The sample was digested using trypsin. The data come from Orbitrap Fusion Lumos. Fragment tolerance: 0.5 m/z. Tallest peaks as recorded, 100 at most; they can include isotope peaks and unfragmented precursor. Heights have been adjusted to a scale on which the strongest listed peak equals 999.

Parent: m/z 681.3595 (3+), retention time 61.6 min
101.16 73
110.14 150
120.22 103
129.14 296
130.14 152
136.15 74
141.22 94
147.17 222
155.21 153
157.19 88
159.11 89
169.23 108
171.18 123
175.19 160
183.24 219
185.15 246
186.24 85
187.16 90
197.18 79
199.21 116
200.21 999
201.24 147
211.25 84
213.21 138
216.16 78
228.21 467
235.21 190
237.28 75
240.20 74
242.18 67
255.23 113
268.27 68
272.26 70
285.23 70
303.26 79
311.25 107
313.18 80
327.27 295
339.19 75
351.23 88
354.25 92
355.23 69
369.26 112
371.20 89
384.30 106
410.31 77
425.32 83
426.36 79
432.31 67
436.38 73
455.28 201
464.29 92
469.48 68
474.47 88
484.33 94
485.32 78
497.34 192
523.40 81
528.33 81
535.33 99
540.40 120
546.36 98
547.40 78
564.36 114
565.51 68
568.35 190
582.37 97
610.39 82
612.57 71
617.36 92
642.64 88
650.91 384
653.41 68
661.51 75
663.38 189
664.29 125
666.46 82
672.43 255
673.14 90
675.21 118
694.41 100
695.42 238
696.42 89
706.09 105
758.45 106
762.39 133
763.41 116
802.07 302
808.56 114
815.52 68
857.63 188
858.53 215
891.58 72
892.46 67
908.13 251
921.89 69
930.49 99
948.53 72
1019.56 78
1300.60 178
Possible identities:
1. NIVISSQPGTDDRVQWVK - 0.99
Modified residues: none | Explained intensity: 33% | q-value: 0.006
Ion assignments: y1 (147.17), y3 (432.31), y6 (815.52), y7 (930.49), y8(2+) (523.40), y11 (1300.60), y11(2+) (650.91), y13(2+) (758.45), y14(2+) (802.07), y15(2+) (858.53), y16(2+) (908.13), b2 (228.21), b3 (327.27), b17(2+) (948.53), y1-H2O (129.14), b2-NH3 (211.25), a2 (200.21), Imm-W (159.11)